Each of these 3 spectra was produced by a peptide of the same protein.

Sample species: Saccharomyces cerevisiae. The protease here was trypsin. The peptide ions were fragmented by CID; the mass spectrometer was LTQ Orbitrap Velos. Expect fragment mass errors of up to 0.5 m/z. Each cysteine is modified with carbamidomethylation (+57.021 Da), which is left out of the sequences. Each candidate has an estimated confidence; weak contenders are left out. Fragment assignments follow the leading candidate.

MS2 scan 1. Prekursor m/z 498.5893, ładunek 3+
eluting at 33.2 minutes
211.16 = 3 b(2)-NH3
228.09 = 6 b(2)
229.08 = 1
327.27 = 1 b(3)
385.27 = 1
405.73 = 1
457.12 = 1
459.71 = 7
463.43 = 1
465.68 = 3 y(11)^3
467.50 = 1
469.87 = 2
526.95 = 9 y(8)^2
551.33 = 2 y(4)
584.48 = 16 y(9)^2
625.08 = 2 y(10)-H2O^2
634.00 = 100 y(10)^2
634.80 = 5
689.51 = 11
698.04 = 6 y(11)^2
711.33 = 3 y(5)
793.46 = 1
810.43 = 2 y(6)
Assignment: VQVDNKVCFQTR
Estimated confidence: confident, 99%

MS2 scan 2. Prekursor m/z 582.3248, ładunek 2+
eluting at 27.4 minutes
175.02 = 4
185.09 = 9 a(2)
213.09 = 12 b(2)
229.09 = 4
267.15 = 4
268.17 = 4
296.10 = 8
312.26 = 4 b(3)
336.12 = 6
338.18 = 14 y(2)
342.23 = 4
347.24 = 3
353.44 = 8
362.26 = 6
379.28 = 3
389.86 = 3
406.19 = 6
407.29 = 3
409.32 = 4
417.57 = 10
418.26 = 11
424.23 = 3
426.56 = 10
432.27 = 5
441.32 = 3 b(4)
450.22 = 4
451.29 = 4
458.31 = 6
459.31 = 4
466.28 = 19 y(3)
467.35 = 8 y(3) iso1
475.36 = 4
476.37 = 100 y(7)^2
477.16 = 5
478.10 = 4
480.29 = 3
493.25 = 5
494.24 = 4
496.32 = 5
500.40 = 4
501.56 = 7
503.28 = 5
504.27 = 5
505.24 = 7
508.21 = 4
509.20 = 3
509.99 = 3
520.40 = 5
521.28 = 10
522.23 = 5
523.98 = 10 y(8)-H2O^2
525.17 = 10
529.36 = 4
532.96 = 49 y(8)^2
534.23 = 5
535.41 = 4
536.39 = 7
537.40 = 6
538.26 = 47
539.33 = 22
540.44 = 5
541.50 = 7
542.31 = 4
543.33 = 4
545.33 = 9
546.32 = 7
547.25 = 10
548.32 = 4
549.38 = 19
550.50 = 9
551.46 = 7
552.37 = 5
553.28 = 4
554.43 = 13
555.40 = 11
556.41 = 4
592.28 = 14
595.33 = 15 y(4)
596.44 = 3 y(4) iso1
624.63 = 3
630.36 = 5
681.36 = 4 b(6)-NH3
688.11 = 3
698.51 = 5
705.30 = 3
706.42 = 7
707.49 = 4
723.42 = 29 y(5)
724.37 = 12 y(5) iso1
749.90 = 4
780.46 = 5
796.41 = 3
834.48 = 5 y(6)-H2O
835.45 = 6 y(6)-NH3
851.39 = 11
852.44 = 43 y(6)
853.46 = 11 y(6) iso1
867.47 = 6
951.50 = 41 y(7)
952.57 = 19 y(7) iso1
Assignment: VLVEQEKYR
Estimated confidence: confident, 99%

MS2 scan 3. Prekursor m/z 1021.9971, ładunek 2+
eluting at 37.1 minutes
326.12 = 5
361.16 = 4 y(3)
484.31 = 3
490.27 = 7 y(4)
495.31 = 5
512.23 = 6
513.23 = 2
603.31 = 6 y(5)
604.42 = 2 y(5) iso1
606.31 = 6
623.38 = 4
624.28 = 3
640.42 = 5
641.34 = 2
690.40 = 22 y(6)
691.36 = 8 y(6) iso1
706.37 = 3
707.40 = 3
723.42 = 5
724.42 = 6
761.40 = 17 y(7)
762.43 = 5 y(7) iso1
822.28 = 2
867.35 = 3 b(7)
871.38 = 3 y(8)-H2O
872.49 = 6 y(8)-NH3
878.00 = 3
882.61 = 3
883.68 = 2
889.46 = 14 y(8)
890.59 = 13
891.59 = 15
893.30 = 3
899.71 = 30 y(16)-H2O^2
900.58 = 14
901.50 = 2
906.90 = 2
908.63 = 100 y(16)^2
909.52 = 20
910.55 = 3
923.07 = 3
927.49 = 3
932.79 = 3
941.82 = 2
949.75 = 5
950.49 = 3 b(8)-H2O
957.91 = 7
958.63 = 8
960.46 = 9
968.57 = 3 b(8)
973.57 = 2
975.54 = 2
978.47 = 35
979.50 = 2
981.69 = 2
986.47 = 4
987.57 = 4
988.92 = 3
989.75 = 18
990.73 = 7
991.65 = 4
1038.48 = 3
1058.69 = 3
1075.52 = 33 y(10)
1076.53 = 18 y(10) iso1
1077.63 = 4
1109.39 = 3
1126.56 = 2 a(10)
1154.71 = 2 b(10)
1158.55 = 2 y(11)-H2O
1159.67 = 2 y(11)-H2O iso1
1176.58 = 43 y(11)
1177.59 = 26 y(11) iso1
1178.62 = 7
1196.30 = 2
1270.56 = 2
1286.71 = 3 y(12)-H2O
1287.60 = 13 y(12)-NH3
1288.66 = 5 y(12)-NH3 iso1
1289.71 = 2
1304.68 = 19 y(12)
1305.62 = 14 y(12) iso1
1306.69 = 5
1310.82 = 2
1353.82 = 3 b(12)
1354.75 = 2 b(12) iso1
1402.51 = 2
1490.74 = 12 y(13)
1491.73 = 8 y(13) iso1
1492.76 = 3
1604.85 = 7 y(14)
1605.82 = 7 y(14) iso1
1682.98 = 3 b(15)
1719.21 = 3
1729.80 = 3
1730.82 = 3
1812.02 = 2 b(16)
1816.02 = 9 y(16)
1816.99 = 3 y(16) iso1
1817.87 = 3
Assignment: KVPNNWQTGEQASLEEGR
Estimated confidence: confident, 99%

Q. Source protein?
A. Protein EMP47 (EMP47, P43555).

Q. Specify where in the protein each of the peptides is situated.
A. KVPNNWQTGEQASLEEGR (54-71), VQVDNKVCFQTR (206-217), VLVEQEKYR (386-394).

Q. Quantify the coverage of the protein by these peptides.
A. 39 out of 445 residues (9%).